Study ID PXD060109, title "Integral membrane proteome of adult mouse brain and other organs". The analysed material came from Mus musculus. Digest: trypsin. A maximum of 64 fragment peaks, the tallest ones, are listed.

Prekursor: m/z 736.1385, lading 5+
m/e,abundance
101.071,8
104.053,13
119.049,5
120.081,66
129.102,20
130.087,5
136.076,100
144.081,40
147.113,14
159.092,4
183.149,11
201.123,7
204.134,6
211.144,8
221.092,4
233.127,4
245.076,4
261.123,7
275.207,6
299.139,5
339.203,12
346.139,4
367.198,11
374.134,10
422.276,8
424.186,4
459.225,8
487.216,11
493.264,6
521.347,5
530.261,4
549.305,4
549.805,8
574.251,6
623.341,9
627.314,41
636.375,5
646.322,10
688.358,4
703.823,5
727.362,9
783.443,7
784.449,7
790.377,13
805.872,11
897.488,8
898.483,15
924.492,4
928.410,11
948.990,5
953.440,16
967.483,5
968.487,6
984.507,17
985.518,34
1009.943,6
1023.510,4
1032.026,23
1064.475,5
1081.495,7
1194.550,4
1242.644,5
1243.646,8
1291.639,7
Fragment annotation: {"imm(Q)": 101.07, "imm(M)": 104.05, "imm(F)": 120.08, "y1-H2O": 129.10, "y1-NH3": 130.09, "imm(Y)": 136.08, "y1": 147.11, "internal PL-CO": 183.15, "y2": 204.13, "internal PL": 211.14, "internal GY": 221.09, "internal YP-CO": 233.13, "b2": 245.08, "internal YP": 261.12, "internal PLQ": 339.20, "y3": 367.20, "internal YYP": 424.19, "y4": 530.26, "y5": 627.31, "y10(2+)": 646.32, "b12(2+)": 703.82, "y6": 790.38, "b14(2+)": 805.87, "b17(2+)": 928.41, "y7": 953.44, "b18(2+)": 1009.94, "y8-NH3": 1064.48, "y8": 1081.50, "y10": 1291.64}
Best hit: DEDKDKVGNIEYFGMGGYYGFPLQYYPYYGK
Confidence in the match: probable, 90%
Lower-ranked matches: none in contention
Modified residues: none | Chemical formula: C174H234N36O51S | Theoretical neutral mass: 3675.6544 Da | Precursor mass error: +0.5 ppm | Share of listed intensity explained: 58% | Bond coverage: 14 of 30 | Protein match: Sodium/potassium-transporting ATPase subunit beta-1 (Atp1b1, P14094) | Position in protein: 219-249 | Protein's organism: Mus musculus